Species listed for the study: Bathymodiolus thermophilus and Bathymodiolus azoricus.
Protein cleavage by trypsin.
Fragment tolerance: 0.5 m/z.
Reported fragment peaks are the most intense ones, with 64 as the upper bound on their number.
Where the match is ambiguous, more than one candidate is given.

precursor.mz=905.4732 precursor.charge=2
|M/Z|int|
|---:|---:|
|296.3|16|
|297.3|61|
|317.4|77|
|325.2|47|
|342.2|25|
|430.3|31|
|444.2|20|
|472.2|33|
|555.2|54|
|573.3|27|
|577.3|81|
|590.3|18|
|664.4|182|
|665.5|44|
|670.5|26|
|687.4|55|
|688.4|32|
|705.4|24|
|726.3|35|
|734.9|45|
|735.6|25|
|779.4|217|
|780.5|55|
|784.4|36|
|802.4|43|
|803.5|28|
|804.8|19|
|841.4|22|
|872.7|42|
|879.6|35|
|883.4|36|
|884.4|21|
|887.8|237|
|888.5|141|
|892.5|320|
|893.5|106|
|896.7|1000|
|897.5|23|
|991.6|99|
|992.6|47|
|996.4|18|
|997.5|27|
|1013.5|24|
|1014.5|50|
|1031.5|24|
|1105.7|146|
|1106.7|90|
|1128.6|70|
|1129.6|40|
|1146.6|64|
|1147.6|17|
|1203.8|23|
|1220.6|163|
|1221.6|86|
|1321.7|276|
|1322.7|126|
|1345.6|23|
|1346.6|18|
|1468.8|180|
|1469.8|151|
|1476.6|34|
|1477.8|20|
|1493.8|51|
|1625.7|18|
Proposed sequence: QGGVFTDNVIDSFIGLK (very high, 99%)
Mods: none
Elemental formula: C82H128N20O26
Precursor error: +0.5 ppm
Intensity explained: 80%
Bonds covered: 13 of 16
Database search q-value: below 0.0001
Observed mass: 1808.932 Da
Order taken from the database: G15-K17
Assigned peaks: 896.7 [prec-H2O 2+], 892.5 [y8], 1321.7 [y12], 779.4 [y7], 664.4 [y6], 1468.8 [y13], 1220.6 [y11], 1469.8 [y13 iso1], 1105.7 [y10], 1322.7 [y12 iso1], 893.5 [y8 iso1], 991.6 [y9], 1106.7 [y10 iso1], 1221.6 [y11 iso1], 577.3 [y5], 1128.6 [b11-H2O], 1146.6 [b11], 780.5 [y7 iso1], 687.4 [b7-H2O], 1493.8 [b14], 1014.5 [b10-NH3], 992.6 [y9 iso1], 325.2 [b4-NH3], 734.9 [y13 2+], 665.5 [y6 iso1], 802.4 [b8-NH3], 784.4 [y14 2+], 1476.6 [b14-NH3], 472.2 [b5-NH3], 430.3 [y4], 803.5 [b8-NH3 iso1], 573.3 [b6-NH3], 342.2 [b4], 1013.5 [b10-H2O], 1031.5 [b10], 705.4 [b7], 841.4 [y16 2+], 1477.8 [b14-NH3 iso1], 590.3 [b6], 1147.6 [b11 iso1]